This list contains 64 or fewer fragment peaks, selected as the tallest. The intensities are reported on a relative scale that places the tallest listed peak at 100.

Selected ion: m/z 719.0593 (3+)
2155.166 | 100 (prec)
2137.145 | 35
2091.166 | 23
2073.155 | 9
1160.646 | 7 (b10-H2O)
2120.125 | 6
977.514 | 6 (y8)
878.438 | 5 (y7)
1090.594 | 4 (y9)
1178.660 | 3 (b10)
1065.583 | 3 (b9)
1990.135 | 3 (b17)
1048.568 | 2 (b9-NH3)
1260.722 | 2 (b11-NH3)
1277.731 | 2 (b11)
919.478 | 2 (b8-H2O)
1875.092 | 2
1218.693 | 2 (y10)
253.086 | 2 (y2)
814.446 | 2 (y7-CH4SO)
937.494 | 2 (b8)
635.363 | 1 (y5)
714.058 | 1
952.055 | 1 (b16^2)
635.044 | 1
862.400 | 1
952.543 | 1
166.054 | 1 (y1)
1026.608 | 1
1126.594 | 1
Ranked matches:
1. QPRNPKTDKLVNERLISM[Oxidation] | strong, 90%
Calculated mass: 2154.1579 Da
Precursor mass error: -0.9 ppm
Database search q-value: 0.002
From protein: Sodium/potassium-transporting ATPase subunit alpha-1 (ATP1A1, P05023)
Residues: 835-852
Taxon: Homo sapiens
Observed mass: 2154.156 Da

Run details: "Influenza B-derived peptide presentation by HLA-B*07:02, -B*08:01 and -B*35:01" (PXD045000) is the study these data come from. This one is from Homo sapiens. The sample: strain: C1R.B*07:02; material: B-lymphoblastoid cells; genotype: transfected with HLA-B*07:02; treatment: uninfected; extract: HLA class I peptides immunopurified with W6/32 antibody; fraction: pool 9. No protease was added before measurement. MS used: Q Exactive.